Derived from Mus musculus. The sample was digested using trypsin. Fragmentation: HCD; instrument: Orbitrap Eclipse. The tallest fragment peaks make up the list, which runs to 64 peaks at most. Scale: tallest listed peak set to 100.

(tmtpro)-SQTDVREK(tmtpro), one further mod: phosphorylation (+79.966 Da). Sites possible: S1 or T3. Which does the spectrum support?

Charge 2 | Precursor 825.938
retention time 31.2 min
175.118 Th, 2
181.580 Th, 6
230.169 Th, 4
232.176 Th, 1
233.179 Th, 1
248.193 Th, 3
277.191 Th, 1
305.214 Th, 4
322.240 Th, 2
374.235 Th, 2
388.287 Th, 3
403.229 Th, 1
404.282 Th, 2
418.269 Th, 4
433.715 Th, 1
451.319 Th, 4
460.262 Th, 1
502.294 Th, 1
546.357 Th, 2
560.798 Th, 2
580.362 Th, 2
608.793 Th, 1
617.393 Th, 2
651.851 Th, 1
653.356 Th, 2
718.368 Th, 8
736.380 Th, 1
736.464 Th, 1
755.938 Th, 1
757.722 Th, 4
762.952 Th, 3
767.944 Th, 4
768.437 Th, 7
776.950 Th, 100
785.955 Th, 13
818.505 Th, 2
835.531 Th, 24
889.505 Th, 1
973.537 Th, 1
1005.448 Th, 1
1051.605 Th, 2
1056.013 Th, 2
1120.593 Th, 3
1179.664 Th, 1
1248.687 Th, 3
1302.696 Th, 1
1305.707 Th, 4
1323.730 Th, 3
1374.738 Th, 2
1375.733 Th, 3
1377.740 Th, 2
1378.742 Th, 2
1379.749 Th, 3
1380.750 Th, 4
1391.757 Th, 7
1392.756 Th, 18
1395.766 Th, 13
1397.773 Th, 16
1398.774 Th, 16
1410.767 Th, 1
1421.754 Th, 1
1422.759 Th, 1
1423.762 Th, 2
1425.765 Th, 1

The site that agrees with y6 at 1051.605 and y7 at 1179.664 is S1 and not T3. The position is S1, as in (tmtpro)-S(ph)QTDVREK(tmtpro).

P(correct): 99%
Ion assignments:
whole tag 305.21
y4²⁺ 418.27
y1 451.32
b2-H3PO4 502.29
y2 580.36
b4-H3PO4 718.37
y3 736.46
precursor-H3PO4²⁺ 776.95
y4-NH3 818.51
y4 835.53
b6-H3PO4 973.54
y6 1051.61
y7 1179.66